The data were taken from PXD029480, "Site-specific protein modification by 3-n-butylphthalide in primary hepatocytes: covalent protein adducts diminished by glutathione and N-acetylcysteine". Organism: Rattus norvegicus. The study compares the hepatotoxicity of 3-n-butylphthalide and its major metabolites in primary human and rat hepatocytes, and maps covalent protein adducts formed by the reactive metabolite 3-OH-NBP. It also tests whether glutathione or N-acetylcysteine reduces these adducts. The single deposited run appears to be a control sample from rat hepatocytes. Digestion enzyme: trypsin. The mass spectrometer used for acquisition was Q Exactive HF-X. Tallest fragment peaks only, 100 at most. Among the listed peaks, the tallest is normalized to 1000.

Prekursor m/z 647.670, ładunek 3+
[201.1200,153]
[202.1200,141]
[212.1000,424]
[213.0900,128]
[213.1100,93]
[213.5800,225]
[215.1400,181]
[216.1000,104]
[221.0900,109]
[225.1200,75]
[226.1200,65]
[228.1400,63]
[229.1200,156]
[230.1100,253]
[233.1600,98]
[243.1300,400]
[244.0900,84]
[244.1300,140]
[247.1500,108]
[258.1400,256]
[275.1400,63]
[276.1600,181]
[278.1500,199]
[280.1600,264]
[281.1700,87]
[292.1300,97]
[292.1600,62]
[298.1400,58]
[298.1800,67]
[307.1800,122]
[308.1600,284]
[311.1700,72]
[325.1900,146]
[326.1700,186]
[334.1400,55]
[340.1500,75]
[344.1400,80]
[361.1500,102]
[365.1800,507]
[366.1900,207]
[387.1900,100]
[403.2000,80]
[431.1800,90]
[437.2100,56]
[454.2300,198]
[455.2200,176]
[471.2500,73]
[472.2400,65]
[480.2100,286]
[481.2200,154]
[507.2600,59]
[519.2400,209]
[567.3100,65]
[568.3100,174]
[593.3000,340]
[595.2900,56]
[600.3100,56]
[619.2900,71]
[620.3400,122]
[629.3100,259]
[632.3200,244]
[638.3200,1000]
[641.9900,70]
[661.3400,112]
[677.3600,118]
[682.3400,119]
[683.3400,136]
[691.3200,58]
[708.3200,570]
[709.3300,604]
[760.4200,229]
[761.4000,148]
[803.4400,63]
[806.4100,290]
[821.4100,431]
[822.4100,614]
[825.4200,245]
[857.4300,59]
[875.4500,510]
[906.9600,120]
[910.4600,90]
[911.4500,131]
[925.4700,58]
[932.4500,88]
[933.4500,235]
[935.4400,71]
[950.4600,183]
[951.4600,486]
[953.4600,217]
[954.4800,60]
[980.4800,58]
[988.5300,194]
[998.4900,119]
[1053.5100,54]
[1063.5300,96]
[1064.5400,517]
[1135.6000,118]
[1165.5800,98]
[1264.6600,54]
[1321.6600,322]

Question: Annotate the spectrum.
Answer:
- 216.10: internal GAS
- 258.14: y2-H2O
- 275.14: b2-NH3
- 276.16: y2
- 292.13: internal YGA
- 292.16: b2
- 334.14: internal GEF
- 387.19: y3-H2O
- 403.20: b4-NH3
- 507.26: b5
- 519.24: y4
- 568.31: y9++
- 620.34: b6
- 632.32: y5
- 641.99: precursor-NH3+++
- 661.34: y11++
- 677.36: b7
- 760.42: y6
- 761.40: y13++
- 806.41: b8
- 825.42: y15++
- 857.43: y7-H2O
- 875.45: y7
- 906.96: y16++
- 953.46: b9
- 988.53: y8
- 1135.60: y9
- 1264.66: y10
- 1321.66: y11

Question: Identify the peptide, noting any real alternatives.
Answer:
#1 KYGASIGEFIDKLNEEK: near certain